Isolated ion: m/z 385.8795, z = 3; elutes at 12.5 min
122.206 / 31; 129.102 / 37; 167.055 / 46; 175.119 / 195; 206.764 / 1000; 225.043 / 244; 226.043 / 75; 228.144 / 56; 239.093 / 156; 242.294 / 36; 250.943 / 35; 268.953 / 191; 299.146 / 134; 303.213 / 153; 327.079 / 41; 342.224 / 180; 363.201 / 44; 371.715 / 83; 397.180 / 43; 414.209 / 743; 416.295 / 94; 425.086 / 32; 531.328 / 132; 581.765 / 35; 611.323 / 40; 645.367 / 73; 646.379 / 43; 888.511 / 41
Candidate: RAADPNDIKR
Est. probability: 0.99
Modifications: none; Chemical formula: C47H82N18O16; Theoretical neutral mass: 1154.6156 Da; Intensity explained: 40%; Bond coverage: 7 of 9; Species: Pyrococcus furiosus
Labelled peaks: 175.119: y1, 228.144: b2, 303.213: y2, 363.201: y6-NH3++, 371.715: y6++, 397.180: b4-NH3, 414.209: b4, 416.295: y3, 531.328: y4, 645.367: y5

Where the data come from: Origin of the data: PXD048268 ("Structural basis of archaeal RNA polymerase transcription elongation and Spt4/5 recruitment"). The biological source of the sample is Pyrococcus furiosus. Recorded for this sample: material: His-tag affinity eluate from cell lysate; genotype: His-tagged rpoD (RNA polymerase subunit D); treatment: pulldown bait: His-tagged RNA polymerase; time: 12 hours growth; medium: half-strength SME with yeast extract, peptone, pyruvate; setting: 95 °C, anaerobic. Digested with trypsin. Spectrometer: Q Exactive HF.